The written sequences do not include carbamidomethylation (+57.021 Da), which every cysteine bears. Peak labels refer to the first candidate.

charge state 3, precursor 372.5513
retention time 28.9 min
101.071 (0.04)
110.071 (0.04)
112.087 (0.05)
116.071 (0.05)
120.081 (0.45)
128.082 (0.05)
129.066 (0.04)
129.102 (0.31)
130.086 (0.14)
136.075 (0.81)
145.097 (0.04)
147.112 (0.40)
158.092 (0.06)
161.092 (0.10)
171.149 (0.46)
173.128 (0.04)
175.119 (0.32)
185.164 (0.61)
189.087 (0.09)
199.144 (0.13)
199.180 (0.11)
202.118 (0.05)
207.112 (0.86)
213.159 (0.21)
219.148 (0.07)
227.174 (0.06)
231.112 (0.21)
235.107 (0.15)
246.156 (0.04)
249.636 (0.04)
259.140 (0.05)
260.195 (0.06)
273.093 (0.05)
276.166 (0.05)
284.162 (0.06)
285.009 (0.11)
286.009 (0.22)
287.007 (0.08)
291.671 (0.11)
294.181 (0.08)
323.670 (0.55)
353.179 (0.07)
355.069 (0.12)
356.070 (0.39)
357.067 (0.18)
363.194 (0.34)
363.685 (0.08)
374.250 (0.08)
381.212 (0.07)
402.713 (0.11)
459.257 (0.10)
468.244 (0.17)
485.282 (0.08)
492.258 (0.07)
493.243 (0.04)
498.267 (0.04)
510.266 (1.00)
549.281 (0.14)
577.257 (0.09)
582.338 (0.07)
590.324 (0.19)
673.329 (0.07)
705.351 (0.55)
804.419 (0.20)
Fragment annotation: 705.35 is y_6, 171.15 is a_2, 147.11 is y_1, 129.10 is y_1-H2O, 804.42 is y_7, 590.32 is y_5, 130.09 is y_1-NH3, 199.14 is b_2, 402.71 is y_7++, 459.26 is y_8++, 485.28 is y_4-H2O, 374.25 is y_3, 353.18 is y_6++, 112.09 is imm R-NH3
Peptide matches:
#1 VVLVDSEARK	0.99
Formula: C48H86N14O16 | Matched intensity: 25% | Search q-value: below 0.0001 | Protein's organism: Marchantia polymorpha | Precursor neutral mass: 1114.632 Da | Residues the ladder does not order: S6-E7, A8-R9

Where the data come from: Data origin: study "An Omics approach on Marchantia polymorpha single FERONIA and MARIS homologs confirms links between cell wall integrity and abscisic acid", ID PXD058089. The sample was obtained from Marchantia polymorpha. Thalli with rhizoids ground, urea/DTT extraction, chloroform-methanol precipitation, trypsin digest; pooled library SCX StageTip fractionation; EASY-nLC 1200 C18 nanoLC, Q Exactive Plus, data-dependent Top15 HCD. The sample: run type: fraction series; material: thallus with rhizoids; pooled conditions: Tak-1, Tak-2, Mpfer-1, Mpmri-1; extract: strong cation exchange fractionation; fraction: SCX fraction 8. Digestion: trypsin. Setup: Q Exactive Plus, HCD.